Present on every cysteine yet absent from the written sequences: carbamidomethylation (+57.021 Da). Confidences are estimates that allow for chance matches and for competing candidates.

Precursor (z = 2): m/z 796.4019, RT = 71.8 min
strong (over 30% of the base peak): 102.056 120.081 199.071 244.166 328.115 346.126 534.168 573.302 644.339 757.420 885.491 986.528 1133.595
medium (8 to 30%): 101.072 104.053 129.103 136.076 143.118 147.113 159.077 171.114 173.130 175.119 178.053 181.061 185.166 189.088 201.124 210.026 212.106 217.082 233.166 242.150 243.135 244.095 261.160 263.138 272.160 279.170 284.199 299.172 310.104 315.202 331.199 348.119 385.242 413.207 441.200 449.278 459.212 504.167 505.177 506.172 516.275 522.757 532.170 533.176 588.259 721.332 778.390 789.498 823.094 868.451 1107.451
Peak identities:
101.072: Q immonium
102.056: a1
120.081: F immonium
129.103: y1-H2O
147.113: y1
189.088: a2
199.071: b2-H2O
217.082: b2
233.166: internal-LF-CO
242.150: internal-QL
243.135: internal-EL
244.166: y2
261.160: internal-LF
299.172: internal-LAGG
328.115: b3-H2O
331.199: y3
346.126: b3
441.200: b4-H2O
459.212: b4
516.275: y5
573.302: y6
644.339: y7
757.420: y8
868.451: y9-NH3
986.528: y10
1133.595: y11
Sequences that fit:
1) ESELFTQLAGGQSPK [near certain, 99%]
Calculated monoisotopic mass: 1590.7890 Da
Precursor mass error: +0.2 ppm
Precursor neutral mass: 1590.789 Da

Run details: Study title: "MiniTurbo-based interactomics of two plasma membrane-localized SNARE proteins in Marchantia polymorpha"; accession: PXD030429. Source organism: Marchantia polymorpha. Enzyme: trypsin. For these measurements the instrument was Q Exactive and fragmentation was done by HCD.